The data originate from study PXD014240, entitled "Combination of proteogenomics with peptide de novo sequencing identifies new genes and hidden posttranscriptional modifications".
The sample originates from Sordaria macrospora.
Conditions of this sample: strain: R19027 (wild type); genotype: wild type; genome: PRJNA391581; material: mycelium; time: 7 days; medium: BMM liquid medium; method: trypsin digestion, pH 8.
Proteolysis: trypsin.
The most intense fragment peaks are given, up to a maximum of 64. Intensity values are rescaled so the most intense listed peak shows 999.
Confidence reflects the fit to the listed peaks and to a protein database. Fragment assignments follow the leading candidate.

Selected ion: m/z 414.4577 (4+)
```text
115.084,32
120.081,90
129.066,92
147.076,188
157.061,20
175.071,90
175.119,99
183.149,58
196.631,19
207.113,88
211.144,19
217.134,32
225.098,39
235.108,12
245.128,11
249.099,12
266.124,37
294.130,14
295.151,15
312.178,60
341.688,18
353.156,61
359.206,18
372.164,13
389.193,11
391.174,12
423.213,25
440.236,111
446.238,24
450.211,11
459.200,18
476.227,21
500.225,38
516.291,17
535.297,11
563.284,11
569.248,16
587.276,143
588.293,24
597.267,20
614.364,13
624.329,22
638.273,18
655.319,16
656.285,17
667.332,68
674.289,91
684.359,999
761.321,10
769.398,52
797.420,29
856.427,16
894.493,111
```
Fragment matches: 175.119 is y1+; 312.178 is y2+; 440.236 is y3+; 684.359 is y5+; 894.493 is y7+; 175.071 is b2+; 761.321 is b7+; 295.151 is y2-NH3+; 423.213 is y3-NH3+; 667.332 is y5-NH3+; 157.061 is b2-H2O+; 147.076 is a2+; 183.149 is internal PL-CO; 207.113 is internal SF-CO; 211.144 is internal PL; 217.134 is internal PF-CO; 225.098 is internal SH; 235.108 is internal SF; 245.128 is internal PF; 266.124 is internal HQ; 353.156 is internal SHQ; 372.164 is internal FSH; 450.211 is internal SHQP; 459.200 is internal SFSH; 500.225 is internal FSHQ; 120.081 is Imm-F
Peptide call: SSSFSHQPLPFQHR [90%]
Formula: C74H107N23O21
Calculated mass: 1653.8012 Da
Explained intensity: 75%
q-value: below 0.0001
Source protein: protein-tyrosine-phosphatase (SMACR_07596, A0A8S9A1A6)